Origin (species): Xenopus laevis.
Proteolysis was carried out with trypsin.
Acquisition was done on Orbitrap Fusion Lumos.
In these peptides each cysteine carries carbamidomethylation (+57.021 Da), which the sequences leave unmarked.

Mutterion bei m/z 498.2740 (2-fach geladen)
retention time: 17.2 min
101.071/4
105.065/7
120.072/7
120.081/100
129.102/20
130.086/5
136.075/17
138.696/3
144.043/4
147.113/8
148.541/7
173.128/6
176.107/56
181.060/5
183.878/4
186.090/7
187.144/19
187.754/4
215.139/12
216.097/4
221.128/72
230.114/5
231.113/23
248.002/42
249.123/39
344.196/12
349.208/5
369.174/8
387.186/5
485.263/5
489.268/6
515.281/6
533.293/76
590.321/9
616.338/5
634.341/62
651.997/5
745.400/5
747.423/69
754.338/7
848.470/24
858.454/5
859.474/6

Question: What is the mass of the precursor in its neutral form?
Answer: The neutral mass is 994.533 Da, from (m/z − 1.00728) × 2.

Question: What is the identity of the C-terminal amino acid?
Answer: Lysine, i.e. K.

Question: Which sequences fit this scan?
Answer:
1. FTITPSTTK (99%)

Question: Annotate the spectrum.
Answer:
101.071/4 n/a
105.065/7 n/a
120.072/7 n/a
120.081/100 immonium F
129.102/20 y1-H2O
130.086/5 y1-NH3
136.075/17 n/a
138.696/3 n/a
144.043/4 n/a
147.113/8 y1
148.541/7 n/a
173.128/6 n/a
176.107/56 n/a
181.060/5 n/a
183.878/4 n/a
186.090/7 n/a
187.144/19 int TI-CO
187.754/4 n/a
215.139/12 int TI
216.097/4 n/a
221.128/72 a2
230.114/5 n/a
231.113/23 b2-H2O
248.002/42 n/a
249.123/39 b2
344.196/12 b3-H2O
349.208/5 y3
369.174/8 n/a
387.186/5 int TPST
485.263/5 n/a
489.268/6 precursor-H2O++
515.281/6 y5-H2O
533.293/76 y5
590.321/9 n/a
616.338/5 n/a
634.341/62 y6
651.997/5 n/a
745.400/5 n/a
747.423/69 y7
754.338/7 n/a
848.470/24 y8
858.454/5 n/a
859.474/6 n/a